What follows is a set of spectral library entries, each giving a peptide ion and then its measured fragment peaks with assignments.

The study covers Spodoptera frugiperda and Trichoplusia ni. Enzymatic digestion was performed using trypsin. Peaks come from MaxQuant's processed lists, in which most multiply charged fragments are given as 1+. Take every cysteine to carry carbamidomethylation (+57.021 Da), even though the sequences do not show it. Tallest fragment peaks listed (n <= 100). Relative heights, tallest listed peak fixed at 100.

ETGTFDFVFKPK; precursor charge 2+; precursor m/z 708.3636
244.165:100 y2,880.496:82 y7,1027.567:69 y8,765.470:52 y6,276.171:48 int. FK,129.103:45 y1-H2O,371.157:44 b4-H2O,372.261:43 y3,353.145:31,1185.640:29,
519.330:29 y4,618.400:28 y5,185.092:27,213.088:26 b2-H2O,1186.630:26,203.103:26 a2,362.173:25 int. DFV,120.081:24 imm(F),195.077:20,633.255:20 b6-H2O,
263.102:18 int. FD,1185.629:17 y10,178.237:12,226.155:12 y2-H2O,147.112:11 y1,131.082:10 int. TG-CO,140.070:10,509.241:10 int. FDFV,343.163:10,615.243:9,
741.392:9,159.076:9 int. TG,1128.612:9 y9,684.767:8,1029.553:8,699.851:8 precursor-NH3²⁺,224.103:8,410.174:8 int. FDF,879.393:8 b8-H2O,421.175:7 int. GTFD,
231.097:7 b2,291.536:7,699.366:7 precursor-H2O²⁺,631.653:6,244.091:6,667.303:6,262.437:6,325.149:6,247.144:6 int. FV,158.081:6,
221.129:6,235.106:6 int. FD-CO,196.258:6,649.293:5,178.823:5,185.687:5
ID confidence: confident

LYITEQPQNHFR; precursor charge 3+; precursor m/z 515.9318
798.401:100 y6,249.160:52 a2,136.076:36 imm(Y),1156.556:35 y9,260.197:26,277.155:23 b2,1269.637:18 y10,926.462:16 y7,909.446:16,708.331:16,
798.407:14,212.103:12,175.119:10 y1,147.113:9,499.279:8,1055.509:5 y8,573.293:5 y4,187.144:4 int. IT-CO,322.188:4 y2,454.729:4,
258.109:4 int. EQ,215.140:4 int. IT,240.099:4 int. EQ-H2O,510.740:3,519.251:3 y8-H2O²⁺,359.155:3 int. TEQ,203.103:3 int. TE-CO,197.129:3 int. IT-H2O,459.247:3 y3,231.099:3 int. TE,
230.197:2,354.671:2,142.891:2,123.123:2,122.056:1
ID confidence: confident

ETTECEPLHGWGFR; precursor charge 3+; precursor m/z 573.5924
969.506:100 y8,759.370:56 y6,1258.578:47 y10,622.310:42 y5,1080.541:23 y9-H2O,1369.599:19 y11-H2O,741.462:18,744.837:15 y12²⁺,670.339:15,203.103:13 a2,
185.092:12,684.443:12,290.081:11 int. EC,120.081:11 imm(F),213.087:10 b2-H2O,913.551:10,812.496:9,140.071:9,136.076:9,231.097:9 b2,
694.310:8 y11²⁺,1098.552:8 y9,769.411:7,1098.544:7,569.295:7,178.209:6,1409.618:6,296.125:6,448.271:6,147.113:6,
314.135:5 b3-H2O,262.087:5 int. EC-CO,872.462:5 y7,318.147:5,207.112:5,882.484:5,379.212:4 y3,195.076:3,183.149:3 int. PL-CO,268.129:3,
671.355:3,199.072:3,272.070:2 int. EC-H2O,294.182:2,566.290:2,129.103:2,1000.586:2,342.724:2,171.077:2,130.086:2,
517.211:2,158.081:2,175.120:2 y1,565.297:2 y4,278.114:2,290.114:2,518.900:2,549.910:2,167.082:2,419.124:2 int. ECE,
883.503:2,300.126:2,621.281:2 y10-NH3²⁺,247.107:2,436.729:2 y7²⁺,391.127:2 int. TEC,347.135:2,555.916:2,133.043:2 imm(C(cam)),656.289:2,
763.085:2,525.887:2,181.061:2,488.323:2,129.066:1,187.147:1,770.427:1,215.140:1,240.587:1,168.067:1,
178.164:1,211.144:1 int. PL
ID confidence: confident

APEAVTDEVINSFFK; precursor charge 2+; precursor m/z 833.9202
1200.601:100,298.141:79 b3,369.175:42 b4,1299.674:34,440.251:25,227.103:24,169.097:22 b2,141.102:22 a2,974.531:22,642.326:22 y5,
1370.702:19,1099.561:19,1499.748:17,201.087:14,855.485:14,756.417:13,804.428:10,245.077:9,294.181:8 y2,1371.724:8,
397.209:8 int. PEAV,798.902:7,341.181:7 a4,528.280:7 y4,1298.602:7,755.414:6 y6,358.159:6,1098.536:6 y9,147.396:6,423.224:6,
984.512:6,147.113:6 y1,147.390:6,280.128:5 b3-H2O,120.080:5 imm(F),445.192:5 int. VTDE,199.107:4,414.581:4,496.210:4,340.188:4,
217.081:4,241.999:4,689.419:4,248.208:4,215.079:4,304.911:4,415.610:4,214.660:4,163.324:4,316.531:4,
181.235:3,163.357:3,176.161:3,129.102:3 y1-H2O,161.200:3
ID confidence: confident